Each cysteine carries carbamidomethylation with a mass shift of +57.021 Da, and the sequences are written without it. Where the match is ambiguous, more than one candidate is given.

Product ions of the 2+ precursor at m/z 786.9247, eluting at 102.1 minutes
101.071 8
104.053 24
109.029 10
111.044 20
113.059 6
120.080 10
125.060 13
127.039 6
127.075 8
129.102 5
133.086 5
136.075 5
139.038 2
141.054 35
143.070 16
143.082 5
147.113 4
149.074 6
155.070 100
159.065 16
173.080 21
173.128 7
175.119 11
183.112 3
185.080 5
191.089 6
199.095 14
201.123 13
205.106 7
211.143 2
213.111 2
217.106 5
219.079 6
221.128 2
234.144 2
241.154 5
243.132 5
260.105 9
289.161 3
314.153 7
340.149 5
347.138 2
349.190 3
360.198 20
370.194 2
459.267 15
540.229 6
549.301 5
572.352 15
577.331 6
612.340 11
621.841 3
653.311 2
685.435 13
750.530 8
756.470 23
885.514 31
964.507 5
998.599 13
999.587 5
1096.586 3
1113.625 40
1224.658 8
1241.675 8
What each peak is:
| m/z | ion |
|---|---|
| 175.119 | y1 |
| 289.161 | y2 |
| 360.198 | y3 |
| 459.267 | y4 |
| 572.352 | y5 |
| 685.435 | y6 |
| 756.470 | y7 |
| 885.514 | y8 |
| 998.599 | y9 |
| 1113.625 | y10 |
| 1241.675 | y11 |
| 201.123 | b2 |
| 1224.658 | y11-NH3 |
| 612.340 | y11-H2O(2+) |
| 183.112 | b2-H2O |
| 314.153 | b3-H2O |
| 173.128 | a2 |
| 347.138 | internal-SMQ |
| 101.071 | imm. Q |
| 104.053 | imm. M |
Hits:
  ISMQN[Deamidated]LEALLVANR (confidence 0.99)
Formula: C67H117N19O22S; Theoretical neutral mass: 1571.8341 Da; Error: +0.5 ppm; Protein: Testis-specific gene 10 protein (TSGA10, Q9BZW7); Location: 562-575; Protein's organism: Homo sapiens

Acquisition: Source species: Homo sapiens. Sample conditions: material: ejaculated spermatozoa. Proteolysis: trypsin. Fragmentation type: HCD.